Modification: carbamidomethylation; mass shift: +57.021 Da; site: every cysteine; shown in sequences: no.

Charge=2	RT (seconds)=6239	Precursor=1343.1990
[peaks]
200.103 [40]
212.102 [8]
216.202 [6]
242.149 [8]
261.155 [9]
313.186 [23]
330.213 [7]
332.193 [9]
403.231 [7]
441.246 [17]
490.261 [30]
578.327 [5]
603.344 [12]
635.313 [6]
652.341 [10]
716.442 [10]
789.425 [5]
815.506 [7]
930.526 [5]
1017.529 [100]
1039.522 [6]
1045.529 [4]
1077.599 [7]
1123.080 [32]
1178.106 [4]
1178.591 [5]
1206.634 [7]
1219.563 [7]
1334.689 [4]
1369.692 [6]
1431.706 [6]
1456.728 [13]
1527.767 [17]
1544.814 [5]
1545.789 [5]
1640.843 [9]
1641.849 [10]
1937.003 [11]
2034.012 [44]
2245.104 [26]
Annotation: y3 +GGK at 261.155 | y4 +A at 332.193 | y5 +A at 403.231 | y6 +S at 490.261 | y7 +I at 603.344 | y9 +VL at 815.506 | y10 +D at 930.526 | y11 +F at 1077.599 | y12 +E at 1206.634 | y13 +Y at 1369.692 | y14 +S at 1456.728 | y15 +A at 1527.767 | y16 +L at 1640.843 | y19 +PAQ at 1937.003 | y20 2+ +P at 1017.529 | y22 2+ +PN at 1123.080 | b2 +AQ at 200.103 | b3 +L at 313.186 | b4 +Q at 441.246 | b6 +PN at 652.341 | b10 at 1045.529 | y23-H2O 2+ at 1178.106 | y23-NH3 2+ at 1178.591 | b6-NH3 at 635.313 | p-NH3 2+ at 1334.689 | internal-PN at 212.102 | internal-QL at 242.149 | internal-PPAQLA at 578.327 | y16 13C at 1641.849
Best hit: AQLQPNPPAQLASYEFDVLISAAGGK - near certain, 99%
Modified residues: none
Formula: C121H189N31O38
Monoisotopic mass: 2684.3810 Da
Error: +0.9 ppm
Intensity explained: 77%
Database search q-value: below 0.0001
From protein: [F-actin]-monooxygenase MICAL1 (Mical1, Q8VDP3)
Organism: Mus musculus
Neutral mass: 2684.383 Da

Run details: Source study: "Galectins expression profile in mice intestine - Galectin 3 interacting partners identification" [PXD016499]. Sample organism: Mus musculus. Conditions of this sample: strain: C57BL/6; material: jejunum enterocytes. Proteolysis was carried out with trypsin. MS/MS fragmentation: HCD.